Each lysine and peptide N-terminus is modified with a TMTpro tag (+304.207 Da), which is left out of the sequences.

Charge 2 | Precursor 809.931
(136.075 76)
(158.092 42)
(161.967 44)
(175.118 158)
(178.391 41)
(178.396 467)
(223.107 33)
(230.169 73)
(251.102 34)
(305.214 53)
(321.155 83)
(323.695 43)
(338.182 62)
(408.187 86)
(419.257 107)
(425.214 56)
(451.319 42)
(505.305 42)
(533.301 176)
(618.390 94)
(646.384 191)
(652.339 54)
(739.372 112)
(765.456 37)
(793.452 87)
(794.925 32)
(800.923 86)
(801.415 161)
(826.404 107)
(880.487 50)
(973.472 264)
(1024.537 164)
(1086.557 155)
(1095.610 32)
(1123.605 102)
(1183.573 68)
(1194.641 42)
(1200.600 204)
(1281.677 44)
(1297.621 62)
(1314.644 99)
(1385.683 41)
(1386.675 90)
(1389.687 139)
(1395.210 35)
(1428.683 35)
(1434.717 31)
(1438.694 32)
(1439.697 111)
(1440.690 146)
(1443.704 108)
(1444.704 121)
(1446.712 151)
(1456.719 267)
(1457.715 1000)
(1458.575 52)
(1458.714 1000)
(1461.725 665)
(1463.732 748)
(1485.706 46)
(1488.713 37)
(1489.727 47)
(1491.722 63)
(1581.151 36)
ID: NNLFSSGVASYR - 99%
PTMs: only the fixed ones
Calculated mass: 1617.8436 Da
Cleavages seen: 11 of 11
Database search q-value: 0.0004
Species: Saccharomyces cerevisiae
Residues the ladder does not order: none
Peak annotations:
(136.075 76) immonium Y
(158.092 42) y(1)-NH3
(161.967 44) ?
(175.118 158) y(1)
(178.391 41) ?
(178.396 467) ?
(223.107 33) ?
(230.169 73) ?
(251.102 34) ?
(305.214 53) tag ion
(321.155 83) y(2)-NH3
(323.695 43) ?
(338.182 62) y(2)
(408.187 86) y(3)-NH3
(419.257 107) b(1)
(425.214 56) y(3)
(451.319 42) ?
(505.305 42) a(2)
(533.301 176) b(2)
(618.390 94) a(3)
(646.384 191) b(3)
(652.339 54) y(6)
(739.372 112) y(7)
(765.456 37) a(4)
(793.452 87) b(4)
(794.925 32) ?
(800.923 86) parent-H2O++
(801.415 161) parent-NH3++
(826.404 107) y(8)
(880.487 50) b(5)
(973.472 264) y(9)
(1024.537 164) b(7)
(1086.557 155) y(10)
(1095.610 32) a(8)
(1123.605 102) b(8)
(1183.573 68) y(11)-NH3
(1194.641 42) b(9)
(1200.600 204) y(11)
(1281.677 44) b(10)
(1297.621 62) ?
(1314.644 99) ?
(1385.683 41) ?
(1386.675 90) ?
(1389.687 139) ?
(1395.210 35) ?
(1428.683 35) ?
(1434.717 31) ?
(1438.694 32) ?
(1439.697 111) ?
(1440.690 146) ?
(1443.704 108) ?
(1444.704 121) ?
(1446.712 151) ?
(1456.719 267) ?
(1457.715 1000) ?
(1458.575 52) ?
(1458.714 1000) ?
(1461.725 665) ?
(1463.732 748) ?
(1485.706 46) ?
(1488.713 37) ?
(1489.727 47) ?
(1491.722 63) ?
(1581.151 36) ?

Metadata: In terms of species, the sample is from Saccharomyces cerevisiae. Sample conditions: strain: W303; material: cells; genotype: wild type; medium: YEPD (yeast extract, peptone, glucose); method: TMT isobaric labelling. Protease: trypsin. Ions fragmented via HCD.